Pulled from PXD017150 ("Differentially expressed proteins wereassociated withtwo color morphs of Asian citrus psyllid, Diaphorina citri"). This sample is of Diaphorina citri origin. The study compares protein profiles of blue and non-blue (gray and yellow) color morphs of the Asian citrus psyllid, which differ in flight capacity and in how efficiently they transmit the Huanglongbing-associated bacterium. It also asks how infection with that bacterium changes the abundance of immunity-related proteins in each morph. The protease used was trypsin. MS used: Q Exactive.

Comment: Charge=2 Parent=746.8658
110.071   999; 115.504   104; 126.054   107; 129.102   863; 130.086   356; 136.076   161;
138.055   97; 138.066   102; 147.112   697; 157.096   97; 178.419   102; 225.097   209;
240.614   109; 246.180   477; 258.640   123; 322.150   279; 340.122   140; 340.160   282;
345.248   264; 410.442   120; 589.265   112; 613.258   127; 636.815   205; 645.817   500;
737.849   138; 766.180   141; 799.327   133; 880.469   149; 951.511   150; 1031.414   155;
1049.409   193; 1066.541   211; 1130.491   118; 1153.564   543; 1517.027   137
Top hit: TTHSDAGEYSVVVK, probability 99%
Modifications: none
Precursor error: -2.3 ppm
Intensity explained: 84%
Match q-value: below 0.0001
Source protein: LOW QUALITY PROTEIN: obscurin-like (LOC103507575, A0A3Q0IPJ2)
Location: 3007-3020
Annotated peaks:
imm. H	110.071
y1-18	129.102
y1-17	130.086
imm. Y	136.076
y1	147.112
internal HS	225.097
y2	246.180
b3-18	322.150
internal HSD	340.122
b3	340.160
y3	345.248
b6	613.258
y12-18(2+)	636.815
y12(2+)	645.817
precursor-18(2+)	737.849
b8	799.327
y8	880.469
y9	951.511
b10-18	1031.414
b10	1049.409
y10	1066.541
b11-18	1130.491
y11	1153.564